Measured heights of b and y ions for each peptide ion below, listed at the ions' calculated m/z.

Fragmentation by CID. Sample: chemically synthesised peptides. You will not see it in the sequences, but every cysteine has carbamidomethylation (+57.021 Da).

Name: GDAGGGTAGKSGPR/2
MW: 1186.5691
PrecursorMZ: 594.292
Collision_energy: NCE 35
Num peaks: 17
329.193 3 y3
387.217 2 y8^2+
416.225 13 y4
444.238 6 y10^2+
472.749 19 y11^2+
508.268 100 y12^2+
516.205 1 b7
544.320 3 y5
565.781 3 y13^2+
601.342 12 y6
672.379 13 y7
772.358 1 b10
773.426 7 y8
830.448 5 y9
859.390 1 b11
887.469 5 y10
944.491 4 y11

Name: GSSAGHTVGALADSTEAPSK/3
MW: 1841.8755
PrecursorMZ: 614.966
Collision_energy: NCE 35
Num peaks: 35
234.145 3 y2
331.198 46 y3
360.151 1 b5
402.235 35 y4
413.196 4 b10^2+
417.696 3 y8^2+
453.214 6 y9^2+
469.738 50 b11^2+
505.257 79 b12^2+
509.756 12 y10^2+
531.277 30 y5
545.275 6 y11^2+
562.770 61 b13^2+
573.786 7 y12^2+
598.258 5 b7
606.286 40 b14^2+
632.325 32 y6
656.810 23 b15^2+
697.326 9 b8
719.357 35 y7
721.331 62 b16^2+
754.348 2 b9
756.850 100 b17^2+
770.884 6 y16^2+
805.376 5 b18^2+
806.402 3 y17^2+
825.385 23 b10
834.384 80 y8
848.892 10 b19^2+
849.918 6 y18^2+
905.421 39 y9
938.469 25 b11
1009.506 9 b12
1018.505 3 y10
1124.533 2 b13

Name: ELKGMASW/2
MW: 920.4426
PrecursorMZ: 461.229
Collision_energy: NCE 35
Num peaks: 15
205.097 100 y1
243.134 10 b2
292.129 94 y2
315.668 1 b6^2+
359.184 4 b7^2+
363.166 37 y3
396.707 4 y7^2+
428.250 9 b4
494.207 1 y4
551.228 10 y5
559.291 4 b5
630.328 10 b6
679.323 24 y6
717.360 19 b7
792.407 3 y7

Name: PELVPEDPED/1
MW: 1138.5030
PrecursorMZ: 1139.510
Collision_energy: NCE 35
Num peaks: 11
340.187 4 b3
360.140 5 y3
439.255 15 b4
475.167 5 y4
536.308 2 b5
665.350 5 b6
701.262 100 y6
780.377 44 b7
800.331 7 y7
913.415 2 y8
1006.473 5 b9

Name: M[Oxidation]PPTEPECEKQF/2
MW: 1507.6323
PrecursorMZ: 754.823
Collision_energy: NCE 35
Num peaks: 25
245.095 4 b2
294.145 12 y2
342.148 2 b3
422.240 12 y3
443.196 6 b4
469.208 2 y7^2+
533.729 2 y8^2+
551.282 8 y4
572.238 47 b5
608.255 10 b10^2+
632.779 100 y10^2+
669.291 1 b6
672.284 40 b11^2+
681.306 32 y11^2+
711.313 16 y5
798.334 10 b7
840.356 1 y6
937.408 85 y7
958.365 6 b8
1066.451 10 y8
1087.407 18 b9
1167.499 4 y9
1215.502 40 b10
1264.551 31 y10
1361.604 2 y11

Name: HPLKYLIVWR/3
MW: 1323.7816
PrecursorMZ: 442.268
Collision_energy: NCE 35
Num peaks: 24
175.119 5 y1
230.637 2 y3^2+
235.119 9 b2
287.179 3 y4^2+
320.184 5 b5^2+
343.721 4 y5^2+
348.203 2 b3
361.198 14 y2
376.726 14 b6^2+
425.253 21 y6^2+
433.268 55 b7^2+
460.267 44 y3
476.298 4 b4
482.803 4 b8^2+
489.300 6 y7^2+
545.842 5 y8^2+
573.351 34 y4
575.842 4 b9^2+
594.369 100 y9^2+
639.361 5 b5
686.435 9 y5
752.445 4 b6
849.498 5 y6
977.593 1 y7

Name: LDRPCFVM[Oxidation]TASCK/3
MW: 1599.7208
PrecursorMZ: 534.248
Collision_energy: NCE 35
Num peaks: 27
229.118 4 b2
283.634 2 y5^2+
307.143 3 y2
321.655 2 b5^2+
357.151 14 y6^2+
385.219 7 b3
394.175 19 y3
395.189 26 b6^2+
406.686 11 y7^2+
444.723 100 b7^2+
465.213 17 y4
480.220 4 y8^2+
518.241 50 b8^2+
560.235 7 y9^2+
566.260 45 y5
568.765 14 b9^2+
604.284 16 b10^2+
608.762 8 y10^2+
642.303 6 b5
686.812 12 y11^2+
713.296 61 y6
727.815 2 b12^2+
744.326 8 y12^2+
789.371 23 b6
812.364 6 y7
888.440 17 b7
1035.475 2 b8